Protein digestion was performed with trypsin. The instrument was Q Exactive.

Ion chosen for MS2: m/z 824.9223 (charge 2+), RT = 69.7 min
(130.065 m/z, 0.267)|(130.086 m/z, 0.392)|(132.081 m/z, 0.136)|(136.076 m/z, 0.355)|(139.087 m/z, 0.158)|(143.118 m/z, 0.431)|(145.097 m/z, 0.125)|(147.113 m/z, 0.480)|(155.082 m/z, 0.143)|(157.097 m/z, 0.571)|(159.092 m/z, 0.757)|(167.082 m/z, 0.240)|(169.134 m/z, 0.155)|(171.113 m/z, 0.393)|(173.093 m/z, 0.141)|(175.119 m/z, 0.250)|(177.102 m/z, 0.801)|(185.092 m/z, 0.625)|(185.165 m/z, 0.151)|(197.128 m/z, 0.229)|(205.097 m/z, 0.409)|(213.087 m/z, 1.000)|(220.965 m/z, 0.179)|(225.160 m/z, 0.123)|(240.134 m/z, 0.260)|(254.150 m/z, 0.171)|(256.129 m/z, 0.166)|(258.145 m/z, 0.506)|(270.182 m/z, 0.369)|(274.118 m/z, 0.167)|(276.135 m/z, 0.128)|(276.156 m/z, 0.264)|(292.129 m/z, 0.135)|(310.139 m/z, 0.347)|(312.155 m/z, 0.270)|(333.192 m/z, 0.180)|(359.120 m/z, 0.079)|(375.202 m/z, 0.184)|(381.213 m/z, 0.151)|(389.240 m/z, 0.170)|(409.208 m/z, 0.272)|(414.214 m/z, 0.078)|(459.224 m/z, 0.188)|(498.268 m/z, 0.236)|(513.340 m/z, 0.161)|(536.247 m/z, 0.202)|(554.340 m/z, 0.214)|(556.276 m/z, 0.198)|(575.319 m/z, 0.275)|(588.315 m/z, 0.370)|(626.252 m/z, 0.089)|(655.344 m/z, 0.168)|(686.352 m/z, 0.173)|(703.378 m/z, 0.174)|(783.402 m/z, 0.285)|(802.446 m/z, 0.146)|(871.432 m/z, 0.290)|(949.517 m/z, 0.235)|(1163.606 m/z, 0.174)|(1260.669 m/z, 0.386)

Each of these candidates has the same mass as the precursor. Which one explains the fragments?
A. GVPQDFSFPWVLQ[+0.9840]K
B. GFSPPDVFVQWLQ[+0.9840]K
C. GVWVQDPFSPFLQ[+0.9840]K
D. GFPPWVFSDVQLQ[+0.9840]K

B
The matched b and y ions number 5 for A, 11 for B, 4 for C and 4 for D.

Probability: 99%
What each peak is:
y1-NH3: 130.086
y1: 147.113
immonium W: 159.092
a2: 177.102
b2: 205.097
y2-H2O: 258.145
b3-H2O: 274.118
y2: 276.156
b3: 292.129
internal PPD: 310.139
internal PDV: 312.155
internal FVQ: 375.202
y3: 389.240
internal PPDV: 409.208
internal VQW: 414.214
internal PDVF: 459.224
internal PPDVF: 556.276
y4: 575.319
internal PPDVFV: 655.344
y5-NH3: 686.352
y5: 703.378
y6: 802.446
y7: 949.517
y9: 1163.606
y10: 1260.669